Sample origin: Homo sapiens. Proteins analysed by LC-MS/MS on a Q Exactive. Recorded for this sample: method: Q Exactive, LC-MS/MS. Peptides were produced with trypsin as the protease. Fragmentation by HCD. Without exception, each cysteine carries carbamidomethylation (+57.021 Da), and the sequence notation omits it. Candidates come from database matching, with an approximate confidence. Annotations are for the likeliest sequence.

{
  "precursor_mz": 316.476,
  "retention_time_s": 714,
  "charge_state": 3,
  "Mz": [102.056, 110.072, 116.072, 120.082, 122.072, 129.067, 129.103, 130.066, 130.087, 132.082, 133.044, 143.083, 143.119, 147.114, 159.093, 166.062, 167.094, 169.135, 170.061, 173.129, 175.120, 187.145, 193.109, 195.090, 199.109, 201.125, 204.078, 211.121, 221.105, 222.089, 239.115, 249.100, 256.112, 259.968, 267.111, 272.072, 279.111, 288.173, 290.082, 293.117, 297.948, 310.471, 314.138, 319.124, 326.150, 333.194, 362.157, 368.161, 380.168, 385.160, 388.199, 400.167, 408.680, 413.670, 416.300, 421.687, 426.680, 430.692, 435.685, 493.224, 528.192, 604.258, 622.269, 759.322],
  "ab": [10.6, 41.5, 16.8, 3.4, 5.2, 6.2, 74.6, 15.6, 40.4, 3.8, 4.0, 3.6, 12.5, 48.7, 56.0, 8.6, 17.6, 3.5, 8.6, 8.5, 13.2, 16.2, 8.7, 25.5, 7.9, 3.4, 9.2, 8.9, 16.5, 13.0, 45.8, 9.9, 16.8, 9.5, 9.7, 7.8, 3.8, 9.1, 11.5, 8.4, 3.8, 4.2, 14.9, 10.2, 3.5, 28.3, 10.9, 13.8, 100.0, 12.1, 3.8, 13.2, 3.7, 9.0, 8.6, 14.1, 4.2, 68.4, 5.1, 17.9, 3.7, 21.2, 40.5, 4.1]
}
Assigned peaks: [(110.07, "Imm-H"), (129.10, "y1-H2O"), (130.09, "y1-NH3"), (133.04, "Imm-C(cam)"), (147.11, "y1"), (159.09, "Imm-W"), (211.12, "internal TH-CO"), (221.11, "internal TH-H2O"), (239.12, "internal TH"), (267.11, "internal HQ(deam)"), (290.08, "internal Q(deam)C"), (310.47, "p-H2O+++"), (326.15, "b3"), (333.19, "y2"), (368.16, "internal THQ(deam)"), (380.17, "y5++"), (421.69, "y6-H2O++"), (430.69, "y6++"), (493.22, "y3"), (528.19, "internal THQ(deam)C"), (604.26, "y4-H2O"), (622.27, "y4"), (759.32, "y5")]
Putative IDs:
1) STHQ(deam)CWK (prob. 99%)
Formula: C40H58N12O13S
Monoisotopic mass: 946.3967 Da
Share of listed intensity explained: 64%
Source protein: Inorganic pyrophosphatase 2, mitochondrial (PPA2, Q9H2U2)
Residues whose order the peaks leave open: none